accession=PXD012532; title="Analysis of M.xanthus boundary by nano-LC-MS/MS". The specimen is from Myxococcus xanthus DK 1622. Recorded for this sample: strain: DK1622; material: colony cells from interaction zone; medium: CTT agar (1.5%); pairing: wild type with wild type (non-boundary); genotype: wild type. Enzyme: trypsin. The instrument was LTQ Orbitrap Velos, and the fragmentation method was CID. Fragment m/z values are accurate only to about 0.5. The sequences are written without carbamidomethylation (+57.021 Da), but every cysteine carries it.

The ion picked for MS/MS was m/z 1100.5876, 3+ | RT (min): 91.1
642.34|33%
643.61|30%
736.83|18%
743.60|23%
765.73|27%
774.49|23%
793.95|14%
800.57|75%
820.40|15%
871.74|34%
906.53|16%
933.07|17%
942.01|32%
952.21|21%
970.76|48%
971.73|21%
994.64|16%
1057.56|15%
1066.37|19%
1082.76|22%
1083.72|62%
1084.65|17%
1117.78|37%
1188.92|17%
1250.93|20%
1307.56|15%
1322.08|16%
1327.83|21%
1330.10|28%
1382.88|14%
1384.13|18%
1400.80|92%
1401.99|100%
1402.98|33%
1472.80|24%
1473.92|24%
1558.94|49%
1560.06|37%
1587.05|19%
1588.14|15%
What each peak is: 642.34 -> y6, 743.60 -> y7, 800.57 -> y8, 970.76 -> y10, 1117.78 -> y11, 1188.92 -> y12, 1400.80 -> y14, 736.83 -> y15^2, 1558.94 -> y16, 871.74 -> b18^2, 1250.93 -> b26^2, 1330.10 -> b28^2, 1382.88 -> y29^2 or y14-H2O, 971.73 -> y10 13C, 1401.99 -> y14 13C, 1560.06 -> y16 13C
Best hit: LPVIIHQGGNGADTLVGVSAPDAFGLGTPELGAR
Probability: 0.90
Mods: none | Bond coverage: 9 of 33 | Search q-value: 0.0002 | Protein match: OmpA domain protein (MXAN_6246, Q1CYZ8) | Position in protein: 122-155 | Species: Myxococcus xanthus | Order not shown by the fragments: L1-V18, P21-D22, G25-L26, P29-R34